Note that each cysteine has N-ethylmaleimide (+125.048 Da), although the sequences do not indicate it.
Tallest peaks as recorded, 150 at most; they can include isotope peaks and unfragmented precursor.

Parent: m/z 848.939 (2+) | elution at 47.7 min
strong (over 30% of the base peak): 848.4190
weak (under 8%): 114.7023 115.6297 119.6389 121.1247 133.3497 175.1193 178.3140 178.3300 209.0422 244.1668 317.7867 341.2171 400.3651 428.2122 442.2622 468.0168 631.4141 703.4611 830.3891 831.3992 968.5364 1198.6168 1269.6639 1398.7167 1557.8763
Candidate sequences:
  AVQEATEGVEQLTPPK	90%
Modifications: none; Molecular formula: C73H121N19O27; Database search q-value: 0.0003
Ions assigned: 244.17 -> y(2); 341.22 -> y(3); 428.21 -> b(4); 442.26 -> y(4); 968.54 -> y(9); 1198.62 -> y(11); 1269.66 -> y(12); 1398.72 -> y(13)

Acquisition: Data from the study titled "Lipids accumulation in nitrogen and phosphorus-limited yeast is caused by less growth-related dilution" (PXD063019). The study covers Yarrowia lipolytica and Rhodotorula toruloides. The digest was prepared with trypsin. The fragments were produced by HCD.